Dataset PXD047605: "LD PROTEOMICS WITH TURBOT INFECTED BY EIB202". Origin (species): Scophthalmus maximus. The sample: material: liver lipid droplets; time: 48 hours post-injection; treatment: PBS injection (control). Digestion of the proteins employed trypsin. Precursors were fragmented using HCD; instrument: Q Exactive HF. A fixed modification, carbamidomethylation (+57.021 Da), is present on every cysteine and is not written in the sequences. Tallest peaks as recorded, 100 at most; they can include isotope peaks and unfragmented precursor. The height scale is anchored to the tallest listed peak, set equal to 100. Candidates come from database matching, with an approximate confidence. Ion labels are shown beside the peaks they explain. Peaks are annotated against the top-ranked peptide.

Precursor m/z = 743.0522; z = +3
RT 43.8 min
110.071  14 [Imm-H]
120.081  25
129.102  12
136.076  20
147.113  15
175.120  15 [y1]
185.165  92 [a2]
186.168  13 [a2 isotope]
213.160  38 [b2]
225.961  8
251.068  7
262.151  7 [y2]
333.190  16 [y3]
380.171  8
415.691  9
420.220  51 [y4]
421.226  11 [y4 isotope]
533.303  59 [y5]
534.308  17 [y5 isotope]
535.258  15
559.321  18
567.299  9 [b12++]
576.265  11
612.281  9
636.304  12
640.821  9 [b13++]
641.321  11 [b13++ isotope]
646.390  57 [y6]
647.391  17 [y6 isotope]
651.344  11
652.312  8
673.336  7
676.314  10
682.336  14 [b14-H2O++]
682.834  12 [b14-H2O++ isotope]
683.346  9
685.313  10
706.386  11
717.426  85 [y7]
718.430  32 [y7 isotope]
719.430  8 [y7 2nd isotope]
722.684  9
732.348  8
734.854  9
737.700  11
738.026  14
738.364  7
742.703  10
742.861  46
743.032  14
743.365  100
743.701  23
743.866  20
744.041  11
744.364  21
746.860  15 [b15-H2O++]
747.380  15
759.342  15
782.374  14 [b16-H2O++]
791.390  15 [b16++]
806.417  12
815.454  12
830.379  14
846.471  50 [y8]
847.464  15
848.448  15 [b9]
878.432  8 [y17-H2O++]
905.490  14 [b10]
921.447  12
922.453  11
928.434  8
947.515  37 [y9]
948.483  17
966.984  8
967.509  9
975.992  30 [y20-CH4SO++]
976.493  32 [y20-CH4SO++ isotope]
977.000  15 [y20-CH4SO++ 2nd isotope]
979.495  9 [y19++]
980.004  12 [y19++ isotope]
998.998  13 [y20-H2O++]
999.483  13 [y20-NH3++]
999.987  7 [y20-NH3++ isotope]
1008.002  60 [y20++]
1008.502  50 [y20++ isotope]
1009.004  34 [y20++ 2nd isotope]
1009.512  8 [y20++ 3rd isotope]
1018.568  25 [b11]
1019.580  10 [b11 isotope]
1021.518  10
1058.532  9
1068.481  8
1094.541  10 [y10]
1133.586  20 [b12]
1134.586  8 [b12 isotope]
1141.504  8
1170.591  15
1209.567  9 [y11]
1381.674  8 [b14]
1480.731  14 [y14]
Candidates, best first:
1. LVGPSGHVTGIDM(ox)TEALISASR (very strong)
Modifications: oxidation on M13
Elemental formula: C94H159N27O33S
Calculated mass: 2226.1314 Da
Bonds covered: 16 of 21
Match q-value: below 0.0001
Organism: Scophthalmus maximus
Residues whose order the peaks leave open: L1-V2, P4-V8